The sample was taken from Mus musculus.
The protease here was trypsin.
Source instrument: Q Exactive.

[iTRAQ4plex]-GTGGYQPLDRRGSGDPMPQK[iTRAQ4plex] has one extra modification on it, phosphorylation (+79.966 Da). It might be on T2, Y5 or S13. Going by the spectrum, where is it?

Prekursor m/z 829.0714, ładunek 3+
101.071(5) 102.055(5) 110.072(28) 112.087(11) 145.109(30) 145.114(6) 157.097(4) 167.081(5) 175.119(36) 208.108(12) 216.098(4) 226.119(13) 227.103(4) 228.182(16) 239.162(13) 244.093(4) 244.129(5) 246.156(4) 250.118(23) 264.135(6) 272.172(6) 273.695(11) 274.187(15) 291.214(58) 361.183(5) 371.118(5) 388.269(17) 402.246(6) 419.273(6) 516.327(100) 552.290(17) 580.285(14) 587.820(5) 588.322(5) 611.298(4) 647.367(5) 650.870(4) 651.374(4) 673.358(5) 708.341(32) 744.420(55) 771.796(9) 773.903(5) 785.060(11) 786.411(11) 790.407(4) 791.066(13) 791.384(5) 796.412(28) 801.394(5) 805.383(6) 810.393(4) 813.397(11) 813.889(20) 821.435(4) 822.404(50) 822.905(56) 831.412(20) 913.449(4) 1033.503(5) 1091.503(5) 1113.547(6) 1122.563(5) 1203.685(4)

It is S13, and not Y5, that fits b5 at 580.285, b6 at 708.341 and b9 at 1033.503. Compatible with b5 at 580.285, b6 at 708.341 and b9 at 1033.503: S13. Not compatible: T2. The answer is S13, corresponding to [iTRAQ4plex]-GTGGYQPLDRRGS[Phospho]GDPMPQK[iTRAQ4plex].

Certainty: 0.99
Identified fragments: imm Q = 101.07, imm R-NH3 = 112.09, tag ion = 145.11, int(TGG) = 216.10, int(QP) = 226.12, y1-NH3 = 274.19, y1 = 291.21, y2-NH3 = 402.25, y2 = 419.27, y3 = 516.33, a5 = 552.29, b5 = 580.29, y4 = 647.37, b11++ = 673.36, b6 = 708.34, y5 = 744.42, precursor-H3PO4+++ = 796.41, b15-H3PO4++ = 822.40, b15-H3PO4++ iso1 = 822.91, b9 = 1033.50